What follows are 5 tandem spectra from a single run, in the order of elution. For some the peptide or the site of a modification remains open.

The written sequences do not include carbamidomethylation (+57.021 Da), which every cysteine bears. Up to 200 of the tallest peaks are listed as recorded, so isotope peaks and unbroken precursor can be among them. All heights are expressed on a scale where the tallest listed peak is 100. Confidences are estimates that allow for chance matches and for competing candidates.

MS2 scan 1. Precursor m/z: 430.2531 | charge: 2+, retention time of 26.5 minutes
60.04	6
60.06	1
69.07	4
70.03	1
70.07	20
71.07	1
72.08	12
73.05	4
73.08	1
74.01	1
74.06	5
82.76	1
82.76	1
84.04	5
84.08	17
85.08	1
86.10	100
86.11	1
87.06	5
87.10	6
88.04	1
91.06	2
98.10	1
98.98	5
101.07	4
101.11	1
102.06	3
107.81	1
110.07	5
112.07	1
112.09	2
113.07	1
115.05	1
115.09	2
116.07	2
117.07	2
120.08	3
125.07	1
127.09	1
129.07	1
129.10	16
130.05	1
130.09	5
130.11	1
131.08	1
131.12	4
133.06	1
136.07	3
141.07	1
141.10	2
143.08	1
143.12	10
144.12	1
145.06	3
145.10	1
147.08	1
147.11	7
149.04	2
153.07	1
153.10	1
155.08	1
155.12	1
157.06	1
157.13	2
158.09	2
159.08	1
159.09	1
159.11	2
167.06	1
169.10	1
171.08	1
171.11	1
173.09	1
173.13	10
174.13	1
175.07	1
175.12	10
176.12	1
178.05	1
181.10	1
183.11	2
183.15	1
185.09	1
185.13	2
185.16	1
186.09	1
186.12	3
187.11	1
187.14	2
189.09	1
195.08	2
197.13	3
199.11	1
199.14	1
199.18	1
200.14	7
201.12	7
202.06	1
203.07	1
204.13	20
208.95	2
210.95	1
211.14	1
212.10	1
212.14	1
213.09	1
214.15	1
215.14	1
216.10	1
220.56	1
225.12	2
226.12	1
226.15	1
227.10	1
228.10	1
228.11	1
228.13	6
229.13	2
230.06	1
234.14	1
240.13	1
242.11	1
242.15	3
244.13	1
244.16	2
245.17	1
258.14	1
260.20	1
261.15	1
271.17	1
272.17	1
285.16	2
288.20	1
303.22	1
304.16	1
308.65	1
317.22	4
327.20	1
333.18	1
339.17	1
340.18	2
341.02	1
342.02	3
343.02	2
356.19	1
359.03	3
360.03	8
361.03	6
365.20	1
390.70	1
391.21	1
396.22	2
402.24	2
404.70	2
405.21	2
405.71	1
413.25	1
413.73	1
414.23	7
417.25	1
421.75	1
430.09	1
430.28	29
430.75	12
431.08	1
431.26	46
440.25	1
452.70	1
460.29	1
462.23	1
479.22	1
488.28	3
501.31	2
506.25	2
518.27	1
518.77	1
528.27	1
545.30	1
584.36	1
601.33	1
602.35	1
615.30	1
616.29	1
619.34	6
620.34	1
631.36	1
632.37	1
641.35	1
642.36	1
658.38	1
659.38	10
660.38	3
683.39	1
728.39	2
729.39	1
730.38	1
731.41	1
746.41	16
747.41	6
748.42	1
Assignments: 175.12 y1 +R, 288.20 y2 +I, 402.24 y3 +N, 501.31 y4 +V, 602.35 y5 +T, 659.38 y6 +G, 746.41 y7 +S, 201.12 b2 +IS, 258.14 b3 +G, 158.09 y1-NH3, 271.17 y2-NH3, 642.36 y6-NH3, 728.39 y7-H2O, 365.20 y7-NH3^2, 183.11 b2-H2O, 240.13 b3-H2O, 440.25 b5-H2O, 173.13 a2, 327.20 VNI internal, 60.04 imm S, 72.08 imm V, 74.06 imm T, 86.10 imm L/I, 87.06 imm N, 112.09 imm R-NH3, 73.08 imm V+i, 87.10 imm L/I+i, 174.13 a2+i, 176.12 y1+i, 660.38 y6+i, 729.39 y7-H2O+i, 747.41 y7+i, 748.42 y7+2i
Rank 1: ISGTVNIR (0.95)
Bond coverage: 7 of 7; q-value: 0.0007

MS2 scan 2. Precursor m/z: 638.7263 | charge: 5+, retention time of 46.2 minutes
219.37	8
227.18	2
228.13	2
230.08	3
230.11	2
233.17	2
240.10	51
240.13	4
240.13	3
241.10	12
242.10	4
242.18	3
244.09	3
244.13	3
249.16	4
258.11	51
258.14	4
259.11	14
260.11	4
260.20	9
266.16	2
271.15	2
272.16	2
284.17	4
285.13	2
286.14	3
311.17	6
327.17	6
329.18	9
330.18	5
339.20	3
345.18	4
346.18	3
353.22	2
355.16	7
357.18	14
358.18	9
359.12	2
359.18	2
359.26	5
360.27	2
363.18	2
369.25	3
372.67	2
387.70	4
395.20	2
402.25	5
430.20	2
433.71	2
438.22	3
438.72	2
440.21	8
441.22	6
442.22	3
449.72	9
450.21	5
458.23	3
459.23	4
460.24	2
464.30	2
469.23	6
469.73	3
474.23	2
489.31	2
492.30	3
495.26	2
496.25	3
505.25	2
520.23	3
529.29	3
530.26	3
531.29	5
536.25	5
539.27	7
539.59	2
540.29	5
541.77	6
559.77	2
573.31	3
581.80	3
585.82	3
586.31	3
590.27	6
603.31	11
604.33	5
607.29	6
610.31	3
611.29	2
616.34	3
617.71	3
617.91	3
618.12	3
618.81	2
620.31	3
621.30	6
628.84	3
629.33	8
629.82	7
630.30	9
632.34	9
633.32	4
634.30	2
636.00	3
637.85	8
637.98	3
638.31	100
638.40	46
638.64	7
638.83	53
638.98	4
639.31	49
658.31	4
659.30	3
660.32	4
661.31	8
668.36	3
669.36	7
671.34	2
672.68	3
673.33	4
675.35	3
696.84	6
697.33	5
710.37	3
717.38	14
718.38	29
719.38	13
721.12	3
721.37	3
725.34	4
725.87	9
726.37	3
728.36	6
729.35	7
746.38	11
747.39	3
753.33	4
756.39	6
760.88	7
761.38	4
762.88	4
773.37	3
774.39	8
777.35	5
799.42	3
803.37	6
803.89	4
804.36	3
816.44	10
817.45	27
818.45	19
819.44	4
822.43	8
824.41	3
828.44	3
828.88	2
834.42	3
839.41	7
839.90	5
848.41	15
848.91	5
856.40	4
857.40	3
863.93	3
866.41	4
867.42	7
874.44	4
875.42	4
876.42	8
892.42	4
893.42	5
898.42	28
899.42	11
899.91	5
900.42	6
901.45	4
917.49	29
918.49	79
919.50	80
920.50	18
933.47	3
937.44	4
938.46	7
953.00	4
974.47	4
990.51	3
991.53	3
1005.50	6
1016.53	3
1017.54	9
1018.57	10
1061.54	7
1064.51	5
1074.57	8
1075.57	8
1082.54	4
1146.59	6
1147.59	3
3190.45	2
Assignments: no assignments
Rank 1: no reliable match

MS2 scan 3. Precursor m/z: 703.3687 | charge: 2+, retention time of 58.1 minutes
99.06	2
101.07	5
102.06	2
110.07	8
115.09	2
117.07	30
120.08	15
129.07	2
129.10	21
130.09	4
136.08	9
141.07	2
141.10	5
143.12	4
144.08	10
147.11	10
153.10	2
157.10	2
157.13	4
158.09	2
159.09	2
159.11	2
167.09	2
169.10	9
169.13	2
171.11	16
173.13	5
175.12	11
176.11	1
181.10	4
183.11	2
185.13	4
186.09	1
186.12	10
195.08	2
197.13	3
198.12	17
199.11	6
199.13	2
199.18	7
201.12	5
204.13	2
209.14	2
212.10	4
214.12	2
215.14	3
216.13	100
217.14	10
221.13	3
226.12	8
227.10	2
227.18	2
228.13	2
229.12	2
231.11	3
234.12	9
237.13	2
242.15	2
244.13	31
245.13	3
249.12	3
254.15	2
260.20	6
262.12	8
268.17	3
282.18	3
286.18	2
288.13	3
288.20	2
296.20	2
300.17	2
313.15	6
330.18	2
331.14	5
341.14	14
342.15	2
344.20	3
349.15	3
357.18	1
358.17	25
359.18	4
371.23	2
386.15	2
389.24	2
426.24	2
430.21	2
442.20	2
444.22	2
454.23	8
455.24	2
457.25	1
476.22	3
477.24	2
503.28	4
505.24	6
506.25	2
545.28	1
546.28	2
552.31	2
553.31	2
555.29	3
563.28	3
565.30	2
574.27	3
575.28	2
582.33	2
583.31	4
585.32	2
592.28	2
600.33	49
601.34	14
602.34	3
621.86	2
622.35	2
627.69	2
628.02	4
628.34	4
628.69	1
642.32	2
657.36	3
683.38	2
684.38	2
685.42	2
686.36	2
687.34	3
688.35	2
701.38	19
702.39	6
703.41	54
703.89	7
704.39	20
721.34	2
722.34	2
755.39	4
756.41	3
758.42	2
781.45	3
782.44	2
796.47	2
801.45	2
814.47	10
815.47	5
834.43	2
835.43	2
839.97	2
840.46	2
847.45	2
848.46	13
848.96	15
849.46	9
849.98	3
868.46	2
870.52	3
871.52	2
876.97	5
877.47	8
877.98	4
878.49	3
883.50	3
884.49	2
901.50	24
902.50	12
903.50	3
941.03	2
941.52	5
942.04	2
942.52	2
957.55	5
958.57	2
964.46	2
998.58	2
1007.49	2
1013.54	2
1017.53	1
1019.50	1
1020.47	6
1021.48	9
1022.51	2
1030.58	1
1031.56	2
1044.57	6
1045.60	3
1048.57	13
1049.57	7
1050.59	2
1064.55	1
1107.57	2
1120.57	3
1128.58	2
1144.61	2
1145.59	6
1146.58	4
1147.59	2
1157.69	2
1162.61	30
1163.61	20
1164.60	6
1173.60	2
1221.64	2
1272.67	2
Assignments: no assignments
Rank 1: unknown

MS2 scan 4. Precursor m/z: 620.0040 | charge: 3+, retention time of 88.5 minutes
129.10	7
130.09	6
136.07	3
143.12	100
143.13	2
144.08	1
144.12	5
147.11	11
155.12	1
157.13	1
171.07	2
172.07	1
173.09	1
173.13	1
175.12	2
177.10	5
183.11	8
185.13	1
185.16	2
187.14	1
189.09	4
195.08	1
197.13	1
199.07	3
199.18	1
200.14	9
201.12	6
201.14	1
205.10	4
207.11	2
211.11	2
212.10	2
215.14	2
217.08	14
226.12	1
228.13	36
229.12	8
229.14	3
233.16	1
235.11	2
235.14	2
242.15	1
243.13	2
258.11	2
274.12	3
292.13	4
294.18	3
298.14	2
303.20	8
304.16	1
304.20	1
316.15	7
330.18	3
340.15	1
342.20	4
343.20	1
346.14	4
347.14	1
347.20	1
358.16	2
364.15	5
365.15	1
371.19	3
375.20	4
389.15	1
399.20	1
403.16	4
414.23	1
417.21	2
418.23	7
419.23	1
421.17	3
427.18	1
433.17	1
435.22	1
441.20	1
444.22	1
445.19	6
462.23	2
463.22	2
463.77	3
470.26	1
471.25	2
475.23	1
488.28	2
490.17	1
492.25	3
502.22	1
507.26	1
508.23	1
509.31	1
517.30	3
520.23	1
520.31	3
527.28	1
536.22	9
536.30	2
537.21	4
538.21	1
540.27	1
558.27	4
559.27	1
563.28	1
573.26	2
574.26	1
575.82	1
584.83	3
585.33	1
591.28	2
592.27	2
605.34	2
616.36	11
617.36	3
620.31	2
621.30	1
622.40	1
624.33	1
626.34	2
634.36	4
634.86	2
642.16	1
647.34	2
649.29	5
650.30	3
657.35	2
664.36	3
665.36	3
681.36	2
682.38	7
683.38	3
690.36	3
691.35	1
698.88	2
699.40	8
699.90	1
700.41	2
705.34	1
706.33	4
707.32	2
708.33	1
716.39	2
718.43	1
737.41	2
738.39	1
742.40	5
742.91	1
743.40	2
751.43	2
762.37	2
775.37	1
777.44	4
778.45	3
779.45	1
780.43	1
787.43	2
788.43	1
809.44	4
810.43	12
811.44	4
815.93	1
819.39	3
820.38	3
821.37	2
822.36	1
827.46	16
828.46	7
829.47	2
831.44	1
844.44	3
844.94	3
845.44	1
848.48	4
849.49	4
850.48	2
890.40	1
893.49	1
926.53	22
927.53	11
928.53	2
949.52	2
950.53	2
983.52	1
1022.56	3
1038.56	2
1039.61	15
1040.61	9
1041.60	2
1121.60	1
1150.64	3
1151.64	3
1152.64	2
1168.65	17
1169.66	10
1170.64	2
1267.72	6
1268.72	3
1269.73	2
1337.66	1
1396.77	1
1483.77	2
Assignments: 147.11 y1 +K, 716.39 y6, 926.53 y8 +PL, 463.77 y8^2, 1039.61 y9 +L, 520.31 y9^2, 1267.72 y11 +MP, 634.36 y11^2, 1396.77 y12 +E, 698.88 y12^2, 462.23 b4, 591.28 b5 +E, 819.39 b7 +MP, 1483.77 b13, 129.10 y1-H2O, 130.09 y1-NH3, 690.36 y12-NH3^2, 444.22 b4-H2O, 573.26 b5-H2O, 574.26 b5-NH3, 563.28 a5, 136.07 imm Y, 634.86 y11^2+i, 927.53 y8+i, 928.53 y8+2i, 1040.61 y9+i, 1041.60 y9+2i, 1268.72 y11+i, 1269.73 y11+2i
Rank 1: GQYLEMPLPLLPMDLK (0.85)
Bond coverage: 7 of 15; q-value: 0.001

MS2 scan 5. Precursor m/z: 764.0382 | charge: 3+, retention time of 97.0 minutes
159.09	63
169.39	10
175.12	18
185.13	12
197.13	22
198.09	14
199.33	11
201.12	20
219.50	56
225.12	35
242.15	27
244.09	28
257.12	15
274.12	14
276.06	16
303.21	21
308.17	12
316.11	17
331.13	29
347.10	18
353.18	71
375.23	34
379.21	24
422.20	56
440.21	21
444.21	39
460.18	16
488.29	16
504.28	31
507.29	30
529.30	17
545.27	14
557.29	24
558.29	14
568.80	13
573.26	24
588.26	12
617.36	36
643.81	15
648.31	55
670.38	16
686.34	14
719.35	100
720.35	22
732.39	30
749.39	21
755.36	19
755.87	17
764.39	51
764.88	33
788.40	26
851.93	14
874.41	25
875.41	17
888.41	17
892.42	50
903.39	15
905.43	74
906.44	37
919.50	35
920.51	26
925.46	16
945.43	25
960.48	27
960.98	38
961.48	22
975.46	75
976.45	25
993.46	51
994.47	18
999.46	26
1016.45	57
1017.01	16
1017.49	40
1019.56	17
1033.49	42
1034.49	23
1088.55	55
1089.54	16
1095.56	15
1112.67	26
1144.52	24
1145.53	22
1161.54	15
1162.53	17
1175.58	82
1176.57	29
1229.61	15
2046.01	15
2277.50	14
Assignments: 488.29 y4, 648.31 y5 +C, 719.35 y6 +A, 905.43 y7 +W, 1033.49 y8 +Q, 1161.54 y9 +Q, 201.12 b2 +LS, 444.21 b4 +QD, 557.29 b5 +I, 670.38 b6 +L, 945.43 b8 +CD, 1144.52 y9-NH3, 331.13 SQD internal, 347.10 CDA internal, 460.18 LCDA internal, 159.09 imm W, 558.29 b5+i, 720.35 y6+i, 1034.49 y8+i, 1145.53 y9-NH3+i
Rank 1: LSQDILCDALQQWACNNIK (0.99)
Bond coverage: 11 of 18; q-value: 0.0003

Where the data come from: Species of origin: Homo sapiens. Pulverized frozen autopsy tissue extracted with 0.2% RapiGest in ammonium bicarbonate, pooled by tissue type, reduced with DTT, alkylated with iodoacetamide, trypsin digested; label-free LC-MS/MS on Q Exactive HF-X. Recorded for this sample: material: medulla oblongata; clinical group: normal. The digest was prepared with trypsin. Fragmentation: HCD.